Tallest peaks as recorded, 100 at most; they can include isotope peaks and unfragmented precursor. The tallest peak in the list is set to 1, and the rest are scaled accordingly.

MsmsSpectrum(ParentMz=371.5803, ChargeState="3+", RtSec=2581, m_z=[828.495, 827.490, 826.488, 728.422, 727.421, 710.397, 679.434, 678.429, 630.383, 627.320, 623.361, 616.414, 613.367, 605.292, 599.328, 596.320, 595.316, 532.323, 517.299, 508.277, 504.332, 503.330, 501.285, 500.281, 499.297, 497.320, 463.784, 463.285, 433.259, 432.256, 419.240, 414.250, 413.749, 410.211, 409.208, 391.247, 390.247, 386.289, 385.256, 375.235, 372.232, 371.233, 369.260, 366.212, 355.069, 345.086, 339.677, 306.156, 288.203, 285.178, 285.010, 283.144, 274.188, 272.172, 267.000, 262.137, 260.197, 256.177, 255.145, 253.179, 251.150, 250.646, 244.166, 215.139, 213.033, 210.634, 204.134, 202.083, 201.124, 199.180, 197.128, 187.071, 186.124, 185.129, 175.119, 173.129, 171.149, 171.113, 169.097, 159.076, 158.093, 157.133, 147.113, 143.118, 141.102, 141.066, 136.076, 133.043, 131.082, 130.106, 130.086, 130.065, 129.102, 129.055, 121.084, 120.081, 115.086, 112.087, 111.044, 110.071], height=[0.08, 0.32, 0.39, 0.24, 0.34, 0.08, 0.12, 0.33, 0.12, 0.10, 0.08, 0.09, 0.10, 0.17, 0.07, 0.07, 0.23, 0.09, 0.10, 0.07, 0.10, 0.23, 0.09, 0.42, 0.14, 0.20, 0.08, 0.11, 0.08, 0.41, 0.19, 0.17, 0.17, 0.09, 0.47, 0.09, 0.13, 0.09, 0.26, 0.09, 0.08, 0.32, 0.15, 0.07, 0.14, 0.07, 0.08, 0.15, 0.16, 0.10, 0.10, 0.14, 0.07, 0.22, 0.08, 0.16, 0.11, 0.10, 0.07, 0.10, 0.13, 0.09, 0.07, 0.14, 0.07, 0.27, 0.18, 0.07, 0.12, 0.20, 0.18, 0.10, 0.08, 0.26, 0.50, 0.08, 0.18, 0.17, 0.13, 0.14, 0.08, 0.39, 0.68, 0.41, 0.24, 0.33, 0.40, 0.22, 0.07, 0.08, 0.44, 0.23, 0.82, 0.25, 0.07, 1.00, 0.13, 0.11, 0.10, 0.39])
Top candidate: RVIQILSRK
Estimated confidence: near certain, 99%
Molecular formula: C49H93N17O12
Calculated mass: 1111.7190 Da
Mass error: +0.1 ppm
Share of listed intensity explained: 22%
Bonds covered: 6 of 8
Observed mass: 1111.719 Da
Labelled peaks:
112.087,imm(R-NH3)
120.081,b2-NH3++
129.102,y1-H2O
130.086,y1-NH3
130.106,y1-H2O isotope
147.113,y1
256.177,b2
369.260,b3
390.247,y3
497.320,b4
503.330,y4
504.332,y4 isotope
616.414,y5

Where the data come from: The sample was digested using trypsin. Fragmentation: HCD; instrument: Orbitrap Exploris 480.